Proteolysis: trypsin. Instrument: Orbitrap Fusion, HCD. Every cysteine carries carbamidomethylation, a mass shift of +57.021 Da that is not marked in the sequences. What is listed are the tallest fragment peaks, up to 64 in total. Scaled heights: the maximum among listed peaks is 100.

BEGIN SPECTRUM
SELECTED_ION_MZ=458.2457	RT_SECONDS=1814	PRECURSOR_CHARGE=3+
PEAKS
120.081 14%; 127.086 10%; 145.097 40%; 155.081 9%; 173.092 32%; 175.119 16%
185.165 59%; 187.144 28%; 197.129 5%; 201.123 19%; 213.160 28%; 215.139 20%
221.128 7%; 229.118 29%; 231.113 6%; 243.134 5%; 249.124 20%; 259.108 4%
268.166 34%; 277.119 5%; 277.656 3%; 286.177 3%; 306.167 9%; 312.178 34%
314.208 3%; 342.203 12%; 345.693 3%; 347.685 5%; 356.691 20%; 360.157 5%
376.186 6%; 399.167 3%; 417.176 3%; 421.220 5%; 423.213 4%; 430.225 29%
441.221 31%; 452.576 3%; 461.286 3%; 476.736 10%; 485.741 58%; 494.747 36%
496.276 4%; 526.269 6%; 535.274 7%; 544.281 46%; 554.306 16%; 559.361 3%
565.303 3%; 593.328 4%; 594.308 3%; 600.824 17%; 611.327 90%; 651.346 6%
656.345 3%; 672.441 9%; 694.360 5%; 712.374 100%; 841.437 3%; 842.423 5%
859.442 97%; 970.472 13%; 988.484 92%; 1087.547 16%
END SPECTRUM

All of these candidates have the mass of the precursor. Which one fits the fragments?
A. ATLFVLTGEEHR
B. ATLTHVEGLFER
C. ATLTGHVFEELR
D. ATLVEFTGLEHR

D - ATLVEFTGLEHR.

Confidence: almost certain
Peak assignments: y6 at 712.374, y7 at 859.442, y8 at 988.484, y5 at 611.327, internal LV-CO at 185.165, y8-H2O^2 at 485.741, y9^2 at 544.281, a2 at 145.097, y8^2 at 494.747, y2 at 312.178, b3-H2O at 268.166, b2 at 173.092, y3 at 441.221, y7^2 at 430.225, internal VE at 229.118, internal LV at 213.160, internal TL-CO at 187.144, y6^2 at 356.691, internal FT at 249.124, internal TL at 215.139, internal VE-CO at 201.123, y10^2 at 600.824, y9 at 1087.547, y4 at 554.306, y1 at 175.119, imm. F at 120.081, y8-H2O at 970.472, internal LVE at 342.203, y5^2 at 306.167, b2-H2O at 155.081, y9-H2O^2 at 535.274, internal FT-CO at 221.128, y11^2 at 651.346, internal VEF at 376.186, internal FT-H2O at 231.113, y7-H2O^2 at 421.220, y6-H2O at 694.360, internal EF at 277.119, internal TL-H2O at 197.129, y6-H2O^2 at 347.685, y7-NH3 at 842.423, internal LE at 243.134, y3-H2O at 423.213, b5-H2O at 496.276, internal EF-H2O at 259.108, internal TLV at 314.208, y7-H2O at 841.437, b3 at 286.177, y4^2 at 277.656